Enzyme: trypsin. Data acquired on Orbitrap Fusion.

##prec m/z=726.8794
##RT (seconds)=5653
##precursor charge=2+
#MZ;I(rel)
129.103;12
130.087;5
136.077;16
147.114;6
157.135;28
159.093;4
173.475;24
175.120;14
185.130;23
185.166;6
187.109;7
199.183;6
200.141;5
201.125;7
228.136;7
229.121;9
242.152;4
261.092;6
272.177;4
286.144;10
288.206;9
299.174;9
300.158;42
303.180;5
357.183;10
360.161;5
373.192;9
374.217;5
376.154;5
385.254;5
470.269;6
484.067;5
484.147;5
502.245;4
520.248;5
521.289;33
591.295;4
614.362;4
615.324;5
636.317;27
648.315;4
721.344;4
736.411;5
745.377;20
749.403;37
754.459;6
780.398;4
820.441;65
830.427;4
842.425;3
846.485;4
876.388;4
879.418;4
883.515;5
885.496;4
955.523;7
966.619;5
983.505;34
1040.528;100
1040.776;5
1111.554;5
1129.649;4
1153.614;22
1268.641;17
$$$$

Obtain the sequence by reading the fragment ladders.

In neutral form, the 2+ precursor at m/z 726.8794 has a mass of 1451.744 Da.

Beginning at water plus a proton (19.018), read the y ions from the C-terminus:
y1 175.120: +156.102 = R
y2 303.180: +128.060 = Q
y3 374.217: +71.037 = A
y4 521.289: +147.072 = F
y5 636.317: +115.028 = D
y6 749.403: +113.086 = L/I
y7 820.441: +71.038 = A
y8 983.505: +163.064 = Y
y9 1040.528: +57.023 = G
y10 1153.614: +113.086 = L/I
y11 1268.641: +115.027 = perhaps D
From the final y ion to the whole peptide (MH+): 184.11 = a gap consistent with A + L/I

Starting from a proton (1.007), the b series reads from the N-terminus:
b2 185.130: +184.123 = a gap consistent with A + L/I
b3 300.158: +115.028 = perhaps D
b5 470.269: +170.111 = a gap consistent with A + V, or G + L/I

Combined: [gap 184.123][gap 115.028]LGYALDFAQR. These steps give only the mass of each gap. L stands for leucine or isoleucine, which have the same mass.

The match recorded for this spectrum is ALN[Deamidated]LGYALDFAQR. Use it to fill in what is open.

The gap of 184.123 is AL, calculated 184.121.
The gap of 115.028 is N[Deamidated], calculated 115.027.
The peptide's calculated mass is 1451.741 Da.

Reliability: 99%
Fragment matches: 175.120 = y1 +R, 303.180 = y2 +Q, 374.217 = y3 +A, 521.289 = y4 +F, 636.317 = y5 +D, 749.403 = y6 +L, 820.441 = y7 +A, 983.505 = y8 +Y, 1040.528 = y9 +G, 1153.614 = y10 +L, 1268.641 = y11 +N[Deamidated], 185.130 = b2 +AL, 300.158 = b3 +N[Deamidated], 470.269 = b5 +LG, 615.324 = b6-H2O, 157.135 = a2, 201.125 = int LN[Deamidated]-CO, 229.121 = int LN[Deamidated], 286.144 = int N[Deamidated]LG, 136.077 = imm. Y